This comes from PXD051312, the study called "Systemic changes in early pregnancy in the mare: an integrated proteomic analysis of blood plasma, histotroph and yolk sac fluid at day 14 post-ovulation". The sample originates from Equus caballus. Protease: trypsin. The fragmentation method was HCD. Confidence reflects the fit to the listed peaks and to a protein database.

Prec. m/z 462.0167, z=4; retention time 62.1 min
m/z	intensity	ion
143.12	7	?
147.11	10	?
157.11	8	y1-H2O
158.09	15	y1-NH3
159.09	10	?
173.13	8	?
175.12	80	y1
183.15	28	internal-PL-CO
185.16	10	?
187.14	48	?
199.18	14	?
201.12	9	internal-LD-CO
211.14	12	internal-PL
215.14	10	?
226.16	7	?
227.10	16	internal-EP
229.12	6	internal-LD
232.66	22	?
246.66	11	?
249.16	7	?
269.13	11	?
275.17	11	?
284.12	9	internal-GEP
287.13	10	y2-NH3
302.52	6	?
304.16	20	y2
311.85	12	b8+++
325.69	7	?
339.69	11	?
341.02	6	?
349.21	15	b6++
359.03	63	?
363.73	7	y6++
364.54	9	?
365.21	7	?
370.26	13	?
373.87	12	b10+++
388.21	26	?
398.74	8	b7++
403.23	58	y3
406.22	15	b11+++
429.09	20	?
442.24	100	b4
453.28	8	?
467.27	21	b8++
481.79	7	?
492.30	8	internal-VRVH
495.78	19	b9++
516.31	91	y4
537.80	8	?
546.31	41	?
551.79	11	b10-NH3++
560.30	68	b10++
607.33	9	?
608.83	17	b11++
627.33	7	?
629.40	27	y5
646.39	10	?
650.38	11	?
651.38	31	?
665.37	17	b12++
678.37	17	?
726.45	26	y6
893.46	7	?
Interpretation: RGLDVRVHGEPLLVER
Est. probability: 0.99
Elemental formula: C80H137N27O23
Calculated mass: 1844.0381 Da
Explained intensity: 59%
Bond coverage: 11 of 15
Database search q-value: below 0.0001
Source protein: Tumor-associated calcium signal transducer 2 (TACSTD2, A0A9L0RQH5)
Residues the ladder does not order: R1-D4, V5-R6